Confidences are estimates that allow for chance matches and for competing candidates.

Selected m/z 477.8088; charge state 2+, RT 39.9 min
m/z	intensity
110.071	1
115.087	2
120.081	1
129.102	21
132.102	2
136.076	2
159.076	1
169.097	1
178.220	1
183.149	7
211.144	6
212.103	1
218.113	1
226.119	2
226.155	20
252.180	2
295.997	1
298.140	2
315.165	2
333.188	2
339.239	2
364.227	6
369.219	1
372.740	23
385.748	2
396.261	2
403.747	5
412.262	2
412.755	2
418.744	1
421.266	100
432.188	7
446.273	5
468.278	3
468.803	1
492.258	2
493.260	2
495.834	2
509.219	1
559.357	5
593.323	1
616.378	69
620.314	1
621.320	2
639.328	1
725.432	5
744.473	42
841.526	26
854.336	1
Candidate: IPKGLIRSA
Confidence: 99%
Alternative assignments: none found
Modified residues: none; Molecular formula: C43H79N13O11; Theoretical neutral mass: 953.6022 Da; Precursor error: +0.9 ppm; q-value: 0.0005; Neutral mass: 953.603 Da; Residues the ladder does not order: R7-A9
Fragment ions: 421.266 is y8 2+, 616.378 is y6, 744.473 is y7, 841.526 is y8, 372.740 is y7 2+, 226.155 is internal PK, 183.149 is a2, 211.144 is b2, 364.227 is y7-NH3 2+, 446.273 is y4, 559.357 is y5, 412.262 is y8-H2O 2+, 339.239 is b3, 396.261 is b4, 333.188 is y3, 412.755 is y8-NH3 2+, 468.803 is prec-H2O 2+, 159.076 is y2-H2O

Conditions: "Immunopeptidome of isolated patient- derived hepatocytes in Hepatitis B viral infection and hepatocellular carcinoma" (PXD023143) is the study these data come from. Taxonomy: Homo sapiens. Sample details: extract: HLA-I bound peptides (immunoprecipitation). No protease step here; the peptides were measured undigested. Spectra from Orbitrap Fusion Lumos, fragmentation method HCD.